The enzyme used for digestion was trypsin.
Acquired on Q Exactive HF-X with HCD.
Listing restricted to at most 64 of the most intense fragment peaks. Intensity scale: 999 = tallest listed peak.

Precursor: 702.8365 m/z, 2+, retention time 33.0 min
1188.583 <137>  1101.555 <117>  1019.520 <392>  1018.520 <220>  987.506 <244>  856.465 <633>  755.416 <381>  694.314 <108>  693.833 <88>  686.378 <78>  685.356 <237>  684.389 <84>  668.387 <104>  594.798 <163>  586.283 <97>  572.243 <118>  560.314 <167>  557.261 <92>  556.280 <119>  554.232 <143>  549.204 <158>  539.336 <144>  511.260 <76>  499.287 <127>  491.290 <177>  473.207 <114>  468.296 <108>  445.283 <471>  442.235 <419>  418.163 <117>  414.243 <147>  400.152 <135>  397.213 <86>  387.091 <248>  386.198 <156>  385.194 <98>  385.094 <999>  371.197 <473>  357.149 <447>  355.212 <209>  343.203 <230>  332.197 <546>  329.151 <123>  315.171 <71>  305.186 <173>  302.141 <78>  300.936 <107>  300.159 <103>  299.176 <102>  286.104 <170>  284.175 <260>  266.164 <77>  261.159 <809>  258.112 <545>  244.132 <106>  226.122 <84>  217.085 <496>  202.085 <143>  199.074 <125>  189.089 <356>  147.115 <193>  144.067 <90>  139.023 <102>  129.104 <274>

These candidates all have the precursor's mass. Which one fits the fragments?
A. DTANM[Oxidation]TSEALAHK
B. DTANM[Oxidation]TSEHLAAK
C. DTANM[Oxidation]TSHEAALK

Option A: DTANM[Oxidation]TSEALAHK. Matching the b and y ions to the spectrum gives 11 for A, 8 for B and 7 for C.

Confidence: confident, 99%
Annotation:
mz,ion
856.465,y8
217.085,b2
755.416,y7
189.089,a2
129.104,y1-H2O
284.175,y2
355.212,y3
147.115,y1
594.798,y11 2+
549.204,b5
539.336,y5
1188.583,y11
199.074,b2-H2O
468.296,y4
694.314,prec-NH3 2+
668.387,y6
586.283,y11-NH3 2+
693.833,prec-H2O 2+
266.164,y2-H2O